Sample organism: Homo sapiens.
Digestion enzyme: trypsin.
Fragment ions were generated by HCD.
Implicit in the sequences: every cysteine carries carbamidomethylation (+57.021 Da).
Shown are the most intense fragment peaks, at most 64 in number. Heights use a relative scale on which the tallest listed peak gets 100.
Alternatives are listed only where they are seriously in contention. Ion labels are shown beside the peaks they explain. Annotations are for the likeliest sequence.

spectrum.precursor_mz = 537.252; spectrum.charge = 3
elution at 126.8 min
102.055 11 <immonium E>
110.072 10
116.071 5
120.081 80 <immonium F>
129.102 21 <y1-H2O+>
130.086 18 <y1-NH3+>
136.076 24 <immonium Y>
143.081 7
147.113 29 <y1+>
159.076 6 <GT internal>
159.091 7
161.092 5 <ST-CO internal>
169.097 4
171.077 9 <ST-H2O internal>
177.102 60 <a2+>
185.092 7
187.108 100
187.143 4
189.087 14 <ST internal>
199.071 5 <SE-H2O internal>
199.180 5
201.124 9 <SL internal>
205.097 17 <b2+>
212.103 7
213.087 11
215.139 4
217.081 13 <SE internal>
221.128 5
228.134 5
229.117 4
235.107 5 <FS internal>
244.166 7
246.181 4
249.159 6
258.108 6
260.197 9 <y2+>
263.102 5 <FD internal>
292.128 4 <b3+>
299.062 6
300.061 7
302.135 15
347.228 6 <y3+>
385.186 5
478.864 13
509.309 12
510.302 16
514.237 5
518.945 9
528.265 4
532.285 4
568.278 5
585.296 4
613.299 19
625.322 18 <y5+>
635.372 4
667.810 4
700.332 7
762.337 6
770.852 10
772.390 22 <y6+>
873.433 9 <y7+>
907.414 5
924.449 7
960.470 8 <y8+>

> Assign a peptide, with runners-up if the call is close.
GFSEGTASTFDYSLK (confidence 0.99)

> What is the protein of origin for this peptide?
Intermembrane lipid transfer protein VPS13C (VPS13C, Q709C8), residues 2405 to 2419.